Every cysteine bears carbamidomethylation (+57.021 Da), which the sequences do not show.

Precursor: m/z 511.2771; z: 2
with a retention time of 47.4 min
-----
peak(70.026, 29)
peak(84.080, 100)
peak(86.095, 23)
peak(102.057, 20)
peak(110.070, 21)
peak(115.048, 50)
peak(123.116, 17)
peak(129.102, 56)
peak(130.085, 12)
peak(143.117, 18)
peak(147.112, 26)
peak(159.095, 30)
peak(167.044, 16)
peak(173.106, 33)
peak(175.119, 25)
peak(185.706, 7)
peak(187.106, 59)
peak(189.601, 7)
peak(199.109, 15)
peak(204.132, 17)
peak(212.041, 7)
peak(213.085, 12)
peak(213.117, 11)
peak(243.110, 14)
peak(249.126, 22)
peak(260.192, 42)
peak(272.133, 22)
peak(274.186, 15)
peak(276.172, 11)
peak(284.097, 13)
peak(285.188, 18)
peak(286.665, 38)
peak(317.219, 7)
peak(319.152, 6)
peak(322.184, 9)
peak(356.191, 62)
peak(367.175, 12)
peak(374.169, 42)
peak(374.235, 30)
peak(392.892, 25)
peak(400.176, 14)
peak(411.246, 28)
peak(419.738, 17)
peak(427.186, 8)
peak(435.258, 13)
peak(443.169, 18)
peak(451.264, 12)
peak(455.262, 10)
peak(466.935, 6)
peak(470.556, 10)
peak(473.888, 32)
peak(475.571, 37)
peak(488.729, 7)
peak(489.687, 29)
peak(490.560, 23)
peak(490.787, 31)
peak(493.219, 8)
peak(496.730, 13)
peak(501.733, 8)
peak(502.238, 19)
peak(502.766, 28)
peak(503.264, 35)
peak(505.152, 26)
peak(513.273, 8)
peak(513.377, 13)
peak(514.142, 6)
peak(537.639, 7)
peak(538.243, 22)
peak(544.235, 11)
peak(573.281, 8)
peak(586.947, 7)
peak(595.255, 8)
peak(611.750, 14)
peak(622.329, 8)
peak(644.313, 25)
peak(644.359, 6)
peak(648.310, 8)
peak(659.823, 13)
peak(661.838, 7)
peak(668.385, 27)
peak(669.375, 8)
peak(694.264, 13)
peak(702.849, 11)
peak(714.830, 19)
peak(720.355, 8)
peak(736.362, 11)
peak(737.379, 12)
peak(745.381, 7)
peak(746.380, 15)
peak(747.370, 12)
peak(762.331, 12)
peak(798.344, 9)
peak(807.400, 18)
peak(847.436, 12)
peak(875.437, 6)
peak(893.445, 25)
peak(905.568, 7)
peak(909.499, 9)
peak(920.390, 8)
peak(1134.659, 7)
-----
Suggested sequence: KFDAWNIK
Estimated confidence: confident, 98%
Also possible: none
Molecular formula: C49H72N12O12 | Matched intensity: 25% | Backbone bonds with an ion: 5 of 7 | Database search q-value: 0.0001 | Order not shown by the fragments: D3-W5
Ions assigned: 84.080 Imm-K-NH3, 86.095 Imm-L/I, 129.102 y1-H2O, 130.085 y1-NH3, 147.112 y1, 260.192 y2, 276.172 b2, 374.169 b3-NH3, 374.235 y3, 502.766 precursor-NH3^2, 503.264 precursor-NH3^2+i, 648.310 b5, 746.380 y6, 847.436 a7, 875.437 b7, 893.445 y7

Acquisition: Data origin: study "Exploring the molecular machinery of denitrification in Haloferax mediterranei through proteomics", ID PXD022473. Sample from Haloferax mediterranei ATCC 33500. Sample details: strain: R-4 (ATCC 33500); material: membrane fraction (detergent micelles); genotype: wild type; treatment: anaerobic with 50 mM nitrate (denitrifying); time: 6 days anaerobic incubation; medium: 20% salt water with 0.5% yeast extract; extract: Triton X-100 solubilised membrane proteins; method: reversed-phase peptide LC, positive ESI QTOF, Auto MS/MS. The peptides result from digestion with trypsin. These are CID spectra.